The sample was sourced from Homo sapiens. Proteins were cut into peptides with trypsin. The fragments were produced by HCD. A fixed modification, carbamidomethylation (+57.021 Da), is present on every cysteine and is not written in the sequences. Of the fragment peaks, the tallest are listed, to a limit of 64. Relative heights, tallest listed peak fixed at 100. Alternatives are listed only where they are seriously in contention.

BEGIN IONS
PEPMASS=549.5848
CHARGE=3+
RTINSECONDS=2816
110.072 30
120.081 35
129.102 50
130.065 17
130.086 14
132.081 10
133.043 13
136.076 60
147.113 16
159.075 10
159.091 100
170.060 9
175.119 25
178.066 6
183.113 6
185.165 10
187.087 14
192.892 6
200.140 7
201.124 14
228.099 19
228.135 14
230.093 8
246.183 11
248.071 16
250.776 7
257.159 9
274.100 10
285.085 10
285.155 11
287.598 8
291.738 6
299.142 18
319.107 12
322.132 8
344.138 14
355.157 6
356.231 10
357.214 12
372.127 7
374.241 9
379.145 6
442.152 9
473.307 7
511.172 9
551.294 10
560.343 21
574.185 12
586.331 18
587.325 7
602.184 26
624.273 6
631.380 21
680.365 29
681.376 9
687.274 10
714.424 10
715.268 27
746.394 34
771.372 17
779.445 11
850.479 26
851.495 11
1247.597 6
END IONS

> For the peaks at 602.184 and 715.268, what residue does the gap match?
A difference of 113.084 is observed; it matches leucine or isoleucine (L/I), residue mass 113.084.

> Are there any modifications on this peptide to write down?
No, nothing to report.

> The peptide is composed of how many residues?
The peptide has 14 residues.

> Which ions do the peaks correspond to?
147.113 is y1 +K | 246.183 is y2 +V | 374.241 is y3 +Q | 473.307 is y4 +V | 560.343 is y5 +S | 631.380 is y6 +A | 442.152 is b4 | 602.184 is b5 +C | 715.268 is b6 +L | 129.102 is y1-H2O | 130.086 is y1-NH3 | 356.231 is y3-H2O | 357.214 is y3-NH3 | 574.185 is a5 | 687.274 is a6 | 110.072 is H immonium | 133.043 is C(cam) immonium | 159.091 is W immonium

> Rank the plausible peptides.
* SGHCCLWDASVQVK [very high]

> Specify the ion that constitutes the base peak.
The m/z 159.091 peak is W immonium, meaning the immonium ion of tryptophan.

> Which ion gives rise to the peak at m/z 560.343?
The peak at m/z 560.343 comes from y5, that is, the last 5 residues (SVQVK), charge 1+.